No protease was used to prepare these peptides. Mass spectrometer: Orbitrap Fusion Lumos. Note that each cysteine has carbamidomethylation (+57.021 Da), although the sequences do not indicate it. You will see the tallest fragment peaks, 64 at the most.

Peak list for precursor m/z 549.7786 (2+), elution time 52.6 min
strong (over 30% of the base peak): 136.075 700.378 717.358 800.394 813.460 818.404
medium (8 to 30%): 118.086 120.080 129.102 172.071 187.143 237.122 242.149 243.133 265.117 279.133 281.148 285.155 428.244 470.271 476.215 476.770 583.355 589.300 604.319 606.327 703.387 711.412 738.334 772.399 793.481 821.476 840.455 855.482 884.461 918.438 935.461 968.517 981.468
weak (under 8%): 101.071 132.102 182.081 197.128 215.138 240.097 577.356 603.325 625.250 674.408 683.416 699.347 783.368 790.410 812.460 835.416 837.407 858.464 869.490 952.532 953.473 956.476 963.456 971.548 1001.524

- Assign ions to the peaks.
  immonium Y	136.075
b7-H2O	800.394
b7	818.404
b6	717.358
y2	281.148
b8	981.468
b5	589.300
y1	118.086
b4	476.215
b8-H2O	963.456
immonium Q	101.071
a7	790.410
a8	953.473
b6-H2O	699.347

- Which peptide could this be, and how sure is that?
  KMSELQTYV
Conf.: confident

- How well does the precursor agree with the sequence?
  Since the calculated m/z is 549.7786, the error works out to 0.0 ppm.

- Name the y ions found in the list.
  y1 and y2.

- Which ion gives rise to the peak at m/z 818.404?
  Assignment for m/z 818.404: b7, i.e. the first 7 residues (KMSELQT), charge 1+.

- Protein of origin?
  Centromere protein F (CENPF, P49454, Homo sapiens), residues 1431 to 1439.